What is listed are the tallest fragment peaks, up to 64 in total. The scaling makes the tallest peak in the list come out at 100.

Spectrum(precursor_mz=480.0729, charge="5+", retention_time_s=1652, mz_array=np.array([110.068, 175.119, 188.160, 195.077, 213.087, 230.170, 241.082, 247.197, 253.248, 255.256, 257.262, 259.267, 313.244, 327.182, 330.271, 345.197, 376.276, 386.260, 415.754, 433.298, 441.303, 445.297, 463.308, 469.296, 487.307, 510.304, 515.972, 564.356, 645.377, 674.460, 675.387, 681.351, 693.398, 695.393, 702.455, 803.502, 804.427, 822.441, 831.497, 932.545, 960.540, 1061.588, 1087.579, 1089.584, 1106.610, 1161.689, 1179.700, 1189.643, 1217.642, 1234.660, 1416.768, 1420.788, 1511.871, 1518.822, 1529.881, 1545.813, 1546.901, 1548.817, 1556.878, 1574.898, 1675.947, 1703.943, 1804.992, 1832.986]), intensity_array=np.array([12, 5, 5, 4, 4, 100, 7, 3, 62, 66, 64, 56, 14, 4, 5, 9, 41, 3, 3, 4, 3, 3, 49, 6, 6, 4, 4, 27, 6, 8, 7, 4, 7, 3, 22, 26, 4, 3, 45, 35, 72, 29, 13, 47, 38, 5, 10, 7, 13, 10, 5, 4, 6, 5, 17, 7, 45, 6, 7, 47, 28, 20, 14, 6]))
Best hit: [+229.1629]-K[+229.1629]DEEEQK[+229.1629]EMWK[+229.1629], 98%
Mods: a TMT 6/10/11-plex tag on the N-terminus, a TMT 6/10/11-plex tag on K1, a TMT 6/10/11-plex tag on K7 and a TMT 6/10/11-plex tag on K11 | Molecular formula: C95[13C]16H178N20[15N]4O31S | Calculated mass: 2395.3229 Da | Precursor error: +2.2 ppm | Backbone bonds with an ion: 8 of 10 | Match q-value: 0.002 | Observed mass: 2395.328 Da
Annotation: 230.17 tag ion | 960.54 b4 | 1574.90 b7 | 1089.58 b5 | 1546.90 a7 | 831.50 b3 | 376.28 y1 | 932.55 a4 | 1061.59 a5 | 1675.95 a8 | 803.50 a3 | 702.46 b2 | 1703.94 b8 | 1217.64 b6 | 1179.70 y5 | 674.46 a2 | 1556.88 b7-H2O | 1189.64 a6 | 693.40 y3 | 675.39 y3-H2O | 1548.82 y8-NH3 | 645.38 y6-H2O 2+ | 1161.69 y5-H2O | 804.43 y4-H2O | 822.44 y4

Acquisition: The sample was sourced from Lathyrus oleraceus subsp. oleraceus. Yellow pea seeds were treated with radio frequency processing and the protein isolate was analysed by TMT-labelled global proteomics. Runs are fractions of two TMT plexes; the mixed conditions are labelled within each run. Conditions of this sample: material: seed protein isolate. Cleavage enzyme: trypsin. The peptides were measured on Q Exactive.